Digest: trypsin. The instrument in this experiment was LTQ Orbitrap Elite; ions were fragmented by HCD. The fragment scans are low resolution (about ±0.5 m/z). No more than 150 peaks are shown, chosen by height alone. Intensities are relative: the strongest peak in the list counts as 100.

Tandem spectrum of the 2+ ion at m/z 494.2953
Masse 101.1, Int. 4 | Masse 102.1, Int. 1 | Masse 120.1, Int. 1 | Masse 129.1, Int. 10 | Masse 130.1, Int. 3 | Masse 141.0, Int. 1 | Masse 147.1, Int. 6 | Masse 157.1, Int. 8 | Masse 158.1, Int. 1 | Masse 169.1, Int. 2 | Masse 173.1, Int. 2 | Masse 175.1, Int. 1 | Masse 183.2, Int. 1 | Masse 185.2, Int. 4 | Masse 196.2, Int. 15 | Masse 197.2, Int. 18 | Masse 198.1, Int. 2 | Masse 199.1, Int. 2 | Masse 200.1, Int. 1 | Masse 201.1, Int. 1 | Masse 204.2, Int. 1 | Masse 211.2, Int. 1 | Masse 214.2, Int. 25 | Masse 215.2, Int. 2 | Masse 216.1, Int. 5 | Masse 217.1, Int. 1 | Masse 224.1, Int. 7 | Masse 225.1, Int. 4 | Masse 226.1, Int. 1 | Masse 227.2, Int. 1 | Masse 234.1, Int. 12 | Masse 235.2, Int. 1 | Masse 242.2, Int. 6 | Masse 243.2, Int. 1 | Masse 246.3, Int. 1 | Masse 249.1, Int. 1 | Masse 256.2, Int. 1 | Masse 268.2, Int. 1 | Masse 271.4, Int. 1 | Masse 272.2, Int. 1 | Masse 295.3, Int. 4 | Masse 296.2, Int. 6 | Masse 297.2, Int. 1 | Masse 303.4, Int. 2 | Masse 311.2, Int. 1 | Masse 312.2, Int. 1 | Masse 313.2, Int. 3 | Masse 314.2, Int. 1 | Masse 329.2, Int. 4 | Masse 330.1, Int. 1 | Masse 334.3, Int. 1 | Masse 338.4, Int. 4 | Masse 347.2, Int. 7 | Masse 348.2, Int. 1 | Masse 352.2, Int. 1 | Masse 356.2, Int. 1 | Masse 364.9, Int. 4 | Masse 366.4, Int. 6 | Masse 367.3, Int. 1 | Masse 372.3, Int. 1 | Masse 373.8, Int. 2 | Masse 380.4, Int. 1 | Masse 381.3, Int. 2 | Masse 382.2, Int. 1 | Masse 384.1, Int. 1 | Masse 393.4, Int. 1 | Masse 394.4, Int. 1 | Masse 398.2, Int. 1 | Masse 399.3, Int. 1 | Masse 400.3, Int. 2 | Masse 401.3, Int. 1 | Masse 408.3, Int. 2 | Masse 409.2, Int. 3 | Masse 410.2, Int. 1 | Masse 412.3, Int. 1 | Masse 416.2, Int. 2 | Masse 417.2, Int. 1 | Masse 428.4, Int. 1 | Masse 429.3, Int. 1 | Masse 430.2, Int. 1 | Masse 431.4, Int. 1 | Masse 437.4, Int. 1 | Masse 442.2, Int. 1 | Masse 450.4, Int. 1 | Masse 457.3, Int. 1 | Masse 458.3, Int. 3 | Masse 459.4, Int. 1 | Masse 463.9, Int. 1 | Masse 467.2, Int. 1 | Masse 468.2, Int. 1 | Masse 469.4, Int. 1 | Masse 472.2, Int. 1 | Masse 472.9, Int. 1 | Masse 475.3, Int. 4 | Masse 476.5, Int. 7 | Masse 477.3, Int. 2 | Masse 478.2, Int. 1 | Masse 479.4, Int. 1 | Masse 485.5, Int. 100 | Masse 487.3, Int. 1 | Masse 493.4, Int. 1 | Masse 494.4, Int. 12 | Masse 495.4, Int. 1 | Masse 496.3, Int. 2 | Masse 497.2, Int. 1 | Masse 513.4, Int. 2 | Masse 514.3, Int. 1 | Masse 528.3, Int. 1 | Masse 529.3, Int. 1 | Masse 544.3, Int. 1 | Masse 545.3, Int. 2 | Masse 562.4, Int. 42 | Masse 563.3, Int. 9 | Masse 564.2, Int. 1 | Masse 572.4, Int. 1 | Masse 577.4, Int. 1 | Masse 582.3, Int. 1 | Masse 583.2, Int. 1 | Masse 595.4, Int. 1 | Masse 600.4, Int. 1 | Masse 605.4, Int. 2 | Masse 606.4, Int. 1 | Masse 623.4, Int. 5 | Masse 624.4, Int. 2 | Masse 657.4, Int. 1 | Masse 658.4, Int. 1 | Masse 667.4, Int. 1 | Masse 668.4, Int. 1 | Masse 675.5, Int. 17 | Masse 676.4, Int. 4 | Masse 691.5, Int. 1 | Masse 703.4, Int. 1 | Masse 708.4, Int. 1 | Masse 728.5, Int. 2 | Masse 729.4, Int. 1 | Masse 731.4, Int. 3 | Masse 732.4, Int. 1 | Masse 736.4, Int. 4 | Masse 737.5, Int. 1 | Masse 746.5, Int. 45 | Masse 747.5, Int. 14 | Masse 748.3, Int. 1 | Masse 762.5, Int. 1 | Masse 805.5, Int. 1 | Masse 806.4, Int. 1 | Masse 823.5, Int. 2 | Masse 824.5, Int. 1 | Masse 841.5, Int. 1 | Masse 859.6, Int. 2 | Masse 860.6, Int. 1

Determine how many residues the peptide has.
Residues: 9.

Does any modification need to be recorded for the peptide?
No, there is none to report.

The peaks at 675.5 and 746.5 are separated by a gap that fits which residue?
The spacing comes out at 71.0. That corresponds to alanine (A), residue mass 71.0.

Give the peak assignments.
147.1 [y1 +K], 234.1 [y2 +S], 347.2 [y3 +L], 475.3 [y4 +Q], 562.4 [y5 +S], 675.5 [y6 +L], 338.4 [y6^2+], 746.5 [y7 +A], 859.6 [y8 +I], 242.2 [b2 +QI], 313.2 [b3 +A], 513.4 [b5 +LS], 129.1 [y1-H2O], 216.1 [y2-H2O], 458.3 [y4-NH3], 224.1 [b2-H2O], 295.3 [b3-H2O], 296.2 [b3-NH3], 409.2 [b4-NH3], 496.3 [b5-NH3], 623.4 [b6-H2O], 736.4 [b7-H2O], 101.1 [a1], 214.2 [a2], 485.5 [parent-H2O^2+], 410.2 [b4-NH3 13C], 459.4 [y4-NH3 13C], 497.2 [b5-NH3 13C], 514.3 [b5 13C], 563.3 [y5 13C], 676.4 [y6 13C], 747.5 [y7 13C], 860.6 [y8 13C]

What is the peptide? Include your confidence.
QIALSQLSK
Match confidence: 99%